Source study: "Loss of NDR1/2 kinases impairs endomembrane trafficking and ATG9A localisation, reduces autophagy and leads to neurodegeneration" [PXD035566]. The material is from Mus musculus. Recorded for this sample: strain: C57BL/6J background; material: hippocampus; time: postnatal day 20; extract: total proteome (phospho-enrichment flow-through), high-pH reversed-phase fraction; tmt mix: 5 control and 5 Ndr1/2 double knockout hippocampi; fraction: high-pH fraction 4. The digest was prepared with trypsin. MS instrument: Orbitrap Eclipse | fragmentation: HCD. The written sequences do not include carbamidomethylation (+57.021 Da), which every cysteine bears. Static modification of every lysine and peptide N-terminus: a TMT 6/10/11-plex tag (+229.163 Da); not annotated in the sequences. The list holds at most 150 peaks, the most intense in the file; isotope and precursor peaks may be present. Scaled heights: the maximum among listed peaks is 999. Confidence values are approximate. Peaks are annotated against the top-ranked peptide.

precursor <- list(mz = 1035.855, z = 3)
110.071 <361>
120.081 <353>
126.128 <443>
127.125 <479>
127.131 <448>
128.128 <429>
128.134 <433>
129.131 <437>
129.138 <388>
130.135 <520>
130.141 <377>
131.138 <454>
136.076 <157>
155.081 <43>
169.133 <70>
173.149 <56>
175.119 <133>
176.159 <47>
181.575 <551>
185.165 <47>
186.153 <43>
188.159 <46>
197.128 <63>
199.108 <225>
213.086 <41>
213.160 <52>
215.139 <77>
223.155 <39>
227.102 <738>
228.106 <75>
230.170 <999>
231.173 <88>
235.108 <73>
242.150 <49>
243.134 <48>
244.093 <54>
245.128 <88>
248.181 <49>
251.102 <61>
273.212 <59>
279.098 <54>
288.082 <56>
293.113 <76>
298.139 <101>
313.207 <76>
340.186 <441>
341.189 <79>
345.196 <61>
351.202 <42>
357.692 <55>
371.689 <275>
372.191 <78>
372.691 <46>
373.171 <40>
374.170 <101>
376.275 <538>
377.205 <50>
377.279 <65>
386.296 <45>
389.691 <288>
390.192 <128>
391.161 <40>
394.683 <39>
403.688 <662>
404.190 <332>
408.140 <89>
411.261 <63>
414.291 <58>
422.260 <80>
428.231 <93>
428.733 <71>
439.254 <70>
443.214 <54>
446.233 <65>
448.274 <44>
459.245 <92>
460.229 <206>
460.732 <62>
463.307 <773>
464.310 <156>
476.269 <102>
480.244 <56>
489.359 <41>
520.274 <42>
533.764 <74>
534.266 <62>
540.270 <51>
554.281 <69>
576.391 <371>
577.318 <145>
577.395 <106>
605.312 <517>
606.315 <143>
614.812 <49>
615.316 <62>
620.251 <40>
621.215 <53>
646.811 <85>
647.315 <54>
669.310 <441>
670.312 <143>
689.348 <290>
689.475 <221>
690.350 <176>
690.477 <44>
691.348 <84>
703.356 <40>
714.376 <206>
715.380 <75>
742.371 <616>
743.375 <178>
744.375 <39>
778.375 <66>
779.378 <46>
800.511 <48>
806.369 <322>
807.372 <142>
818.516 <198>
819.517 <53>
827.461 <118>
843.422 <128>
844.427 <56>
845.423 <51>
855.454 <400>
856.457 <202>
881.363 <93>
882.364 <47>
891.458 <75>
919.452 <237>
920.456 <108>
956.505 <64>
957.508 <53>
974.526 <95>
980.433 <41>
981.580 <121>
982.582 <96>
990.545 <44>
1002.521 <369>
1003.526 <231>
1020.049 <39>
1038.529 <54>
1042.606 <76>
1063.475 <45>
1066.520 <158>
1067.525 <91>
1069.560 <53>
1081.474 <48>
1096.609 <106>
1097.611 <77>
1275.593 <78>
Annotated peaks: 376.275 y(1), 463.307 y(2), 576.391 y(3), 689.475 y(4), 818.516 y(5), 981.580 y(6), 1096.609 y(7), 377.205 b(1), 540.270 b(2), 669.310 b(3), 806.369 b(4), 403.688 b(4)^2, 919.452 b(5), 460.229 b(5)^2, 1066.520 b(6), 533.764 b(6)^2, 646.811 b(8)^2, 703.356 b(9)^2, 223.155 y(2)-H2O^2, 800.511 y(5)-H2O, 476.269 b(2)-CH4SO, 605.312 b(3)-CH4SO, 742.371 b(4)-CH4SO, 394.683 b(4)-H2O^2, 855.454 b(5)-CH4SO, 1002.521 b(6)-CH4SO, 778.375 a(4), 891.458 a(5), 1038.529 a(6), 340.186 PEL internal, 374.170 FPE internal, 391.161 DFQ internal, 408.140 DYE internal, 439.254 PELV internal, 443.214 LVDD internal, 554.281 PELVD internal, 110.071 immonium H, 120.081 immonium F, 136.076 immonium Y, 230.170 intact tag, 126.128 tag reporter, 127.125 tag reporter, 127.131 tag reporter, 128.128 tag reporter, 128.134 tag reporter, 129.131 tag reporter, 129.138 tag reporter, 130.135 tag reporter, 130.141 tag reporter, 131.138 tag reporter, 231.173 intact tag isotope, 341.189 PEL internal isotope, 377.279 y(1) isotope, 404.190 b(4)^2 isotope, 460.732 b(5)^2 isotope, 464.310 y(2) isotope, 534.266 b(6)^2 isotope, 577.395 y(3) isotope, 606.315 b(3)-CH4SO isotope, 647.315 b(8)^2 isotope, 670.312 b(3) isotope, 690.477 y(4) isotope, 743.375 b(4)-CH4SO isotope, 744.375 b(4)-CH4SO 2nd isotope, 779.378 a(4) isotope, 807.372 b(4) isotope, 819.517 y(5) isotope, 856.457 b(5)-CH4SO isotope, 920.456 b(5) isotope, 982.582 y(6) isotope, 1003.526 b(6)-CH4SO isotope, 1067.525 b(6) isotope, 1097.611 y(7) isotope
Possible identities: {"M[+15.9949]YEHLFPELVDDFQDYELISK": 0.99}
Mods: oxidation on M1
Calculated monoisotopic mass: 3104.5458 Da
Intensity explained: 70%
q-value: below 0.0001
Neutral mass: 3104.543 Da